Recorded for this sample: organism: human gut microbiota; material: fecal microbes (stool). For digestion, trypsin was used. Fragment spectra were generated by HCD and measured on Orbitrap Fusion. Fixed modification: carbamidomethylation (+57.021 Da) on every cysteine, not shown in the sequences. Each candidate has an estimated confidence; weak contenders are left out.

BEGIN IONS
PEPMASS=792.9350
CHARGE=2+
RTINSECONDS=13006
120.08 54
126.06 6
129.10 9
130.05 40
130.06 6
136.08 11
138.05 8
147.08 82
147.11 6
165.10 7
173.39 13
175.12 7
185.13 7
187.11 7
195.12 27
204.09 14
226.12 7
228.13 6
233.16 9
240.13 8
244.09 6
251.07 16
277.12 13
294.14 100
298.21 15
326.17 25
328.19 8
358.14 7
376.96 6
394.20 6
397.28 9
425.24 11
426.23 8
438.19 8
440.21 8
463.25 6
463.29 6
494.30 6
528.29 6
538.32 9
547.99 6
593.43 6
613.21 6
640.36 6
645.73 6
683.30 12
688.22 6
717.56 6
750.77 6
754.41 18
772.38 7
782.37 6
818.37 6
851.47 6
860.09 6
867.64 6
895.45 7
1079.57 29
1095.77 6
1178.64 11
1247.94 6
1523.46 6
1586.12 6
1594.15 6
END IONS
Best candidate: LALVNENPLDVLFQ
Confidence: very strong
Other possibilities: none found
Modified residues: none
Molecular formula: C73H117N17O22
Calculated mass: 1583.8559 Da
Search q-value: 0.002
Precursor neutral mass: 1583.855 Da
Cleavage: one end was not made by the enzyme
Residues whose order the peaks leave open: L1-A2, N5-E6, P8-D10
Fragment ions:
y1 147.08
y2 294.14
b2 185.13
b3 298.21
b4 397.28
b6 640.36
b7 754.41
b10 1079.57
b11 1178.64
y1-NH3 130.05
y2-NH3 277.12
b5-NH3 494.30
NE internal 244.09
PLD internal 326.17
LDV internal 328.19
NEN internal 358.14
PLDV internal 425.24
NPLD internal 440.21
PLDVL internal 538.32
imm(F) 120.08